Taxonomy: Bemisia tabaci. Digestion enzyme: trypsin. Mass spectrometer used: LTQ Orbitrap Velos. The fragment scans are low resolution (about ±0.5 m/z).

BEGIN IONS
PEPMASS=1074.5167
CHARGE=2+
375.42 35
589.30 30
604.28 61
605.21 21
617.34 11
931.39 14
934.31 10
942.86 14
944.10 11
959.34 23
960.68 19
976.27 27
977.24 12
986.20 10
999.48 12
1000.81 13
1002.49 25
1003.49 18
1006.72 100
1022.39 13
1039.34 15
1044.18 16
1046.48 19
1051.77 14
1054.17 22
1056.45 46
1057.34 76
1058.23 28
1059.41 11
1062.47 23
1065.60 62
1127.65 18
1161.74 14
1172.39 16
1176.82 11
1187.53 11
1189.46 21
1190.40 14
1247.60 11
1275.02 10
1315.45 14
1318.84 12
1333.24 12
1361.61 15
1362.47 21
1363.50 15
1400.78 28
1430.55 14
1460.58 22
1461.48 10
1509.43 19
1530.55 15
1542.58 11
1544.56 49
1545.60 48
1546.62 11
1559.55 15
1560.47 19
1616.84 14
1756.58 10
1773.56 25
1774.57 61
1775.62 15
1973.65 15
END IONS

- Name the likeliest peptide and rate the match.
  GRVFEVSLADLQNDNDAER (prob. 99%)

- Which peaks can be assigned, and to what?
  1057.34 (y9-NH3 or b10-NH3); 1065.60 (prec-H2O++); 604.28 (y5); 1544.56 (b14); 1545.60 (b14 iso1); 1056.45 (b10-H2O); 375.42 (y3); 589.30 (b5); 959.34 (b9); 1460.58 (y13); 605.21 (y5 iso1); 1189.46 (y10); 1046.48 (a10 or y18++); 1172.39 (y10-NH3); 1559.55 (y14); 1190.40 (y10 iso1); 1315.45 (b12); 1542.58 (y14-NH3); 1187.53 (b11); 1461.48 (y13 iso1)